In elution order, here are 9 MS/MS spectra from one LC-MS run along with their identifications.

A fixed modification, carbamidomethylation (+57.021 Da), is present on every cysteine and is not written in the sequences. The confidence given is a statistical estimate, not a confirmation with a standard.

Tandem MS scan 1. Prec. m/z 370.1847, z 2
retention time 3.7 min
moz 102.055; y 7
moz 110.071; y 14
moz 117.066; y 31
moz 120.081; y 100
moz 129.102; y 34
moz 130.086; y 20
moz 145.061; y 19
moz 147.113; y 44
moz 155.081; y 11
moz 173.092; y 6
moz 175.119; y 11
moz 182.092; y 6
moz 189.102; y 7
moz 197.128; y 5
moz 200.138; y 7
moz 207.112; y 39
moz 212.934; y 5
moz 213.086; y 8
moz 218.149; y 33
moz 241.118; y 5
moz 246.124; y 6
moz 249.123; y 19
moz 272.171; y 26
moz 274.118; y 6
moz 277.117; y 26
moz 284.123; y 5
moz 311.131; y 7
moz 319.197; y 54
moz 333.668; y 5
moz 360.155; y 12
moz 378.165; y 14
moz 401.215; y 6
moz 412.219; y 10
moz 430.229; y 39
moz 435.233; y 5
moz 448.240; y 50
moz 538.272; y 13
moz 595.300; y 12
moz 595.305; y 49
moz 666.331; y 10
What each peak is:
147.113  y1
218.149  y2
319.197  y3
448.240  y4
595.305  y5
145.061  b2
129.102  y1-H2O
130.086  y1-NH3
200.138  y2-H2O
430.229  y4-H2O
274.118  b3-H2O
117.066  a2
155.081  internal TA-H2O
173.092  internal TA
249.123  internal FE-CO
277.117  internal FE
360.155  internal FET-H2O
378.165  internal FET
102.055  imm(E)
120.081  imm(F)
Interpretation: GSFETAK
ID confidence: 0.99
Modified residues: none
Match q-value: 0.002

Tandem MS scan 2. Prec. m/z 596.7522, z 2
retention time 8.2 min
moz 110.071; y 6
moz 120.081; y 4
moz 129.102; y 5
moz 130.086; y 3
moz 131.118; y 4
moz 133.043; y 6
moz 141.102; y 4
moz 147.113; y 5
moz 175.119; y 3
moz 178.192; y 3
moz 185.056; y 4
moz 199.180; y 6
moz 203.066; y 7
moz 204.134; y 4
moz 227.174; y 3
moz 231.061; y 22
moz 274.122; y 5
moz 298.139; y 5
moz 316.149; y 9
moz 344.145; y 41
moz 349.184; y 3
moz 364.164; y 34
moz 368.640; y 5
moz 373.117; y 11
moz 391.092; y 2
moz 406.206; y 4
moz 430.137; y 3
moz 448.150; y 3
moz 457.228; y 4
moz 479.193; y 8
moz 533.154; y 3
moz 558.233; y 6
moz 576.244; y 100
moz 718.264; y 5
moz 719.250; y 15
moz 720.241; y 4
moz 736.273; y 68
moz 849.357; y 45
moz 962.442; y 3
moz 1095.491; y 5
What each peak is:
147.113  y1
204.134  y2
364.164  y3
479.193  y4
576.244  y5
736.273  y6
368.640  y6++
849.357  y7
962.442  y8
231.061  b2
344.145  b3
457.228  b4
129.102  y1-H2O
130.086  y1-NH3
558.233  y5-H2O
718.264  y6-H2O
719.250  y6-NH3
203.066  a2
316.149  a3
199.180  internal IL-CO
227.174  internal IL
274.122  internal LC
373.117  internal CPD
430.137  internal PDCG
133.043  imm(C(cam))
Interpretation: DDILCPDCGK
ID confidence: 0.99
Modified residues: only the fixed ones
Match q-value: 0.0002

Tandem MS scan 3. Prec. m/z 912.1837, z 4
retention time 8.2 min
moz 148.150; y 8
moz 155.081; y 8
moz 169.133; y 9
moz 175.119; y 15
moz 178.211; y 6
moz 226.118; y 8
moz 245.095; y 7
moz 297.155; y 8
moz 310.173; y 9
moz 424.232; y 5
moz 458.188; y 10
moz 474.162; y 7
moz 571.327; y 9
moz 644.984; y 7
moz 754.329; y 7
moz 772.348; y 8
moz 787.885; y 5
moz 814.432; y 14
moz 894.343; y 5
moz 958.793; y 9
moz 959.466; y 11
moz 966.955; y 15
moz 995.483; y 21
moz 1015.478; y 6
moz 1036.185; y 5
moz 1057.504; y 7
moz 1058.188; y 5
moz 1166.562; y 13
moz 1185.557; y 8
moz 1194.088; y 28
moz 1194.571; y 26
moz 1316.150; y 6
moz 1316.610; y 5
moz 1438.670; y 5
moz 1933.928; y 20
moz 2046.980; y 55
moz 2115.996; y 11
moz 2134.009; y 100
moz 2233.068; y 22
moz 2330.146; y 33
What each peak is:
175.119  y1
571.327  y5
424.232  y7++
787.885  y15++
644.984  y19+++
995.483  y20++
2046.980  y21
2134.009  y22
2233.068  y23
2330.146  y24
1194.088  y25++
958.793  y30+++
1057.504  y33+++
772.348  b8
1015.478  y9-NH3
2115.996  y22-H2O
1185.557  y25-NH3++
458.188  b5-H2O
754.329  b8-H2O
155.081  internal GP
226.118  internal PQ
245.095  internal PM(ox)
297.155  internal PQA
Interpretation: TGSETPQAPM(ox)SGVGPVSGGPGGFGRGSQGANFEGPNKR
ID confidence: 0.90
Modified residues: oxidation on M10
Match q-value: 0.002

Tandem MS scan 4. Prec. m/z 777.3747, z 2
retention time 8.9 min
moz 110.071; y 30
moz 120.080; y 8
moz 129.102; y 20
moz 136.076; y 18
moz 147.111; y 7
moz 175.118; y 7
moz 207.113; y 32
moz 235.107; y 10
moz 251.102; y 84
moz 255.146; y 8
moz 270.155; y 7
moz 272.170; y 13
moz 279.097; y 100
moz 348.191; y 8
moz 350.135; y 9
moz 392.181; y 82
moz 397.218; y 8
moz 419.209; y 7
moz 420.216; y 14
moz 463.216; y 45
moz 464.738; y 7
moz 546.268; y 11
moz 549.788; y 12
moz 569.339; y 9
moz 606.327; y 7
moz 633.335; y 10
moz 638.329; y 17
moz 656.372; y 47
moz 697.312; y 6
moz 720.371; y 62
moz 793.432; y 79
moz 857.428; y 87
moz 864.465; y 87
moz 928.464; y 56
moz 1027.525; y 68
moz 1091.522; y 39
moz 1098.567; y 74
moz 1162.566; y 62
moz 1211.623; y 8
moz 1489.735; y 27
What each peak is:
175.118  y1
272.170  y2
419.209  y3
633.335  y5
720.371  y6
857.428  y7
928.464  y8
464.738  y8++
1091.522  y9
546.268  y9++
1162.566  y10
638.329  y11++
279.097  b2
392.181  b3
463.216  b4
697.312  b6
255.146  y2-NH3
569.339  y5-CH4SO
656.372  y6-CH4SO
793.432  y7-CH4SO
420.216  y7-H2O++
864.465  y8-CH4SO
1027.525  y9-CH4SO
1098.567  y10-CH4SO
606.327  y11-CH4SO++
251.102  a2
207.113  internal AY-CO
235.107  internal AY
348.191  internal YIA
110.071  imm(H)
136.076  imm(Y)
Interpretation: DYIAYAHSTIM(ox)PR
ID confidence: 0.99
Modified residues: oxidation on M11
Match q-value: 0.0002

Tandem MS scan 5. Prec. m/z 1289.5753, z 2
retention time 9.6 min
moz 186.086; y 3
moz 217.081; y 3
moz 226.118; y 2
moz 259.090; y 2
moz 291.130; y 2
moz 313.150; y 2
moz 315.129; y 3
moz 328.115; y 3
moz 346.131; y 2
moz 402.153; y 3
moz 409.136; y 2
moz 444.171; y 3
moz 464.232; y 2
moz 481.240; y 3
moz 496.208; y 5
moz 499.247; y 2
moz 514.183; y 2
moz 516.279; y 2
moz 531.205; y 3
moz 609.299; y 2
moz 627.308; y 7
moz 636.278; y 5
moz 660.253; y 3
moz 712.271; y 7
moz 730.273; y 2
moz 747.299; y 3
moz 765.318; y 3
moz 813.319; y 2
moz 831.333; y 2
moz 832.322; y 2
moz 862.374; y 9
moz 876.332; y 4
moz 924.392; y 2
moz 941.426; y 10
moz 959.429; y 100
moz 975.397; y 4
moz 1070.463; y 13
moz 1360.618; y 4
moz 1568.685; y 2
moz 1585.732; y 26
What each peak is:
464.232  y4
636.278  y6
765.318  y7
862.374  y8
959.429  y9
1360.618  y13
1585.732  y15
217.081  b2
531.205  b5
660.253  b6
941.426  y9-H2O
1070.463  y10-NH3
1568.685  y15-NH3
514.183  b5-NH3
876.332  b8-H2O
975.397  b9-H2O
186.086  internal GQ
226.118  internal PQ
259.090  internal EE
313.150  internal PQS
315.129  internal EGQ
444.171  internal EGQE
499.247  internal PQSSV
627.308  internal PQSSVQ
Interpretation: SEGQEESFVPQSSVQPPEGDSETK
ID confidence: 0.90
Modified residues: none
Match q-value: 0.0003

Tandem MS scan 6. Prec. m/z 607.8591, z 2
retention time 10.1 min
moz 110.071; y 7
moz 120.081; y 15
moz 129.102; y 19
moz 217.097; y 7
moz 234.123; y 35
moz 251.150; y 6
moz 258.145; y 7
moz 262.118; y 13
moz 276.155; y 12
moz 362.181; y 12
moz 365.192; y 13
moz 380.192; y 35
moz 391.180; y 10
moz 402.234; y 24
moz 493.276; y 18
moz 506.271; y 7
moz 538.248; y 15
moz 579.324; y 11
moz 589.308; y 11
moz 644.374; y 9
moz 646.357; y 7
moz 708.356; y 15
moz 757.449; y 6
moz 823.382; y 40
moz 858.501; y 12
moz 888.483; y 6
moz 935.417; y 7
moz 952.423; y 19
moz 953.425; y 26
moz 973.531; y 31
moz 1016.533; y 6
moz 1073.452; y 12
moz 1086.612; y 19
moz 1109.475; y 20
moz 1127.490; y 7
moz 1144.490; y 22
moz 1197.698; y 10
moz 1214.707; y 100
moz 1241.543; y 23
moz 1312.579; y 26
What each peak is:
644.374  y5
757.449  y6
858.501  y7
973.531  y8
1086.612  y9
1214.707  precursor
Interpretation: KLDTILNLER
ID confidence: 0.90
Modified residues: none
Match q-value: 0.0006

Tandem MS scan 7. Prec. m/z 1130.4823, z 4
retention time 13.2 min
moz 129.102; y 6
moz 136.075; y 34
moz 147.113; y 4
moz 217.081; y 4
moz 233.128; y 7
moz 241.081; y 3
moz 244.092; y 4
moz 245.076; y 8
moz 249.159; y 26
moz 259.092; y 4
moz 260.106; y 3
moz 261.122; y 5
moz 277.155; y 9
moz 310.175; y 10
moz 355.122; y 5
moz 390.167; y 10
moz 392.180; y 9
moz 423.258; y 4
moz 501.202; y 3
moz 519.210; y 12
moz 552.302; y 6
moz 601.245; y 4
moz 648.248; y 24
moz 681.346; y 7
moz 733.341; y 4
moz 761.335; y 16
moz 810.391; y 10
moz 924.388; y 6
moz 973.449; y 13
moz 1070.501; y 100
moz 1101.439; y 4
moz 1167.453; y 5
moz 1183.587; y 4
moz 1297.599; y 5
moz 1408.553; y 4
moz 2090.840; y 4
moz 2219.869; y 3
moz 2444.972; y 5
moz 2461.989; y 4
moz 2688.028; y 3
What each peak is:
147.113  y1
310.175  y2
423.258  y3
552.302  y4
681.346  y5
810.391  y6
973.449  y7
1070.501  y8
1183.587  y9
277.155  b2
392.180  b3
2090.840  b17
2219.869  b18
2461.989  b20
129.102  y1-H2O
1408.553  b12-H2O
1101.439  b18-H2O++
2444.972  b20-NH3
249.159  a2
217.081  internal TD
233.128  internal PY-CO
241.081  internal EE-H2O
244.092  internal QD
245.076  internal DE
259.092  internal EE
260.106  internal MQ
261.122  internal PY
390.167  internal PYE
519.210  internal PYEE
648.248  internal PYEEE
761.335  internal PYEEEI
136.075  imm(Y)
Interpretation: YLDEGETDEDKMEEYKDELEMQQDEENLPYEEEIYK
ID confidence: 0.90
Modified residues: none
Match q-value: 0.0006

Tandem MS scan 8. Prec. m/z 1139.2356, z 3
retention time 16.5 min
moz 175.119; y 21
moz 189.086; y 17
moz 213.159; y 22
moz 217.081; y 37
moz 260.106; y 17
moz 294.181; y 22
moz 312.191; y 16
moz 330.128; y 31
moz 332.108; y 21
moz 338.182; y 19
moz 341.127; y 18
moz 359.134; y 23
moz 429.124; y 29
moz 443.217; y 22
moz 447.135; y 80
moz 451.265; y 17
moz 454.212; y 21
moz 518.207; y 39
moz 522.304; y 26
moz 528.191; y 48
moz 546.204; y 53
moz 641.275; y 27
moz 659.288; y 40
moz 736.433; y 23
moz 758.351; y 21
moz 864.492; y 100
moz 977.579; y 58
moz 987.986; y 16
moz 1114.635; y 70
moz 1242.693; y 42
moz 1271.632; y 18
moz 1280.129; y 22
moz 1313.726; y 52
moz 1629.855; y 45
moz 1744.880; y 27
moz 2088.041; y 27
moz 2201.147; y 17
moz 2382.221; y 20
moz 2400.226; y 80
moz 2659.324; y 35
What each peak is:
175.119  y1
338.182  y2
451.265  y3
522.304  y4
736.433  y6
864.492  y8
977.579  y9
1114.635  y10
1242.693  y11
1313.726  y12
1629.855  y15
1744.880  y16
987.986  y18++
2088.041  y19
2201.147  y20
1280.129  y23++
217.081  b2
332.108  b3
447.135  b4
546.204  b5
659.288  b6
758.351  b7
2382.221  y22-NH3
1271.632  y23-NH3++
429.124  b4-H2O
528.191  b5-H2O
641.275  b6-H2O
189.086  a2
518.207  a5
213.159  internal VL
260.106  internal VC
294.181  internal PTI-H2O
312.191  internal PTI
330.128  internal DDV
Interpretation: SEDDVLVVCPTILTEDGMQAQHLGATLALYR
ID confidence: 0.99
Modified residues: only the fixed ones
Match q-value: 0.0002

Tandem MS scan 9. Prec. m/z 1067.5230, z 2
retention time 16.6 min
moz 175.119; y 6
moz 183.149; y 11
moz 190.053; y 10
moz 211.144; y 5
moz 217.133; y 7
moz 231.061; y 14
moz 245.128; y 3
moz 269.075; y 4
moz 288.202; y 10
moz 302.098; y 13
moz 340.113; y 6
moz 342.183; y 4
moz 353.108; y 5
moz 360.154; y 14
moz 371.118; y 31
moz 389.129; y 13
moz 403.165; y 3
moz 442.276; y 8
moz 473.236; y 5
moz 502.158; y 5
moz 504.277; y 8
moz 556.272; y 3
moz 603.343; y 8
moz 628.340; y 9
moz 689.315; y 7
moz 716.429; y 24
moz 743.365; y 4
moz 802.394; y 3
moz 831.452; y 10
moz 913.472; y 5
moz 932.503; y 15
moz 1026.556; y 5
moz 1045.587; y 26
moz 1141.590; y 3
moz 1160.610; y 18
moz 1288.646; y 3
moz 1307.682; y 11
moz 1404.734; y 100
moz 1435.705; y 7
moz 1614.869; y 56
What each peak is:
175.119  y1
288.202  y2
504.277  y4
603.343  y5
716.429  y6
831.452  y7
932.503  y8
1045.587  y9
1160.610  y10
1307.682  y11
1404.734  y12
1614.869  y14
231.061  b2
302.098  b3
389.129  b4
371.118  b4-H2O
502.158  b5-H2O
183.149  internal PL-CO
211.144  internal PL
217.133  internal PF-CO
245.128  internal PF
342.183  internal MPL
360.154  internal PFD
473.236  internal LPFD
689.315  internal PFDLTD
Interpretation: DDASMPLPFDLTDIVSELR
ID confidence: 0.99
Modified residues: none
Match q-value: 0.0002

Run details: The sample was digested using trypsin. MS/MS acquired on Orbitrap Fusion Lumos.